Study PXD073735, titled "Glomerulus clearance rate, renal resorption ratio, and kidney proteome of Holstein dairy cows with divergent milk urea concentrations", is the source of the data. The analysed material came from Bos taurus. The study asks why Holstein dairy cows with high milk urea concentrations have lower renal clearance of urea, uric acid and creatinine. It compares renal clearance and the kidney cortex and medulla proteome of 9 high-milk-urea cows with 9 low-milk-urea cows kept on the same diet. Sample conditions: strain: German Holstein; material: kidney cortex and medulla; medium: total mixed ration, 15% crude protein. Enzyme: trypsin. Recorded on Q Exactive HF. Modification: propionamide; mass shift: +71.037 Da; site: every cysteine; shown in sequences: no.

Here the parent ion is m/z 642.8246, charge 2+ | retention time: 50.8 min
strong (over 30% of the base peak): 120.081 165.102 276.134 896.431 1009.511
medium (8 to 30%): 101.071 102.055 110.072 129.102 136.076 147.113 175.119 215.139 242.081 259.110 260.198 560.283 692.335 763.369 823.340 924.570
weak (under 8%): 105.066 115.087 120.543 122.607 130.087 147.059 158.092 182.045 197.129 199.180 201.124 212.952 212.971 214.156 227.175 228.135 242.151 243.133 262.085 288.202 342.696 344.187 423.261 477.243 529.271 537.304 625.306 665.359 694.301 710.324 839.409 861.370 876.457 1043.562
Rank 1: FQIGCQNYLK (prob. 0.99)
Elemental formula: C58H89N15O16S | Error: +1.1 ppm | Protein match: Glutamyl aminopeptidase (ENPEP, Q32LQ0) | Protein's organism: Bos taurus | Order not shown by the fragments: F1-Q2
What each peak is: {"101.071": "imm. Q", "120.081": "imm. F", "129.102": "y(1)-H2O+", "130.087": "y(1)-NH3+", "136.076": "imm. Y", "147.113": "y(1)+", "214.156": "internal QI-CO", "242.151": "internal QI", "259.110": "b(2)-NH3+", "260.198": "y(2)+", "276.134": "b(2)+", "423.261": "y(3)+", "537.304": "y(4)+", "665.359": "y(5)+", "839.409": "y(6)+", "896.431": "y(7)+", "1009.511": "y(8)+"}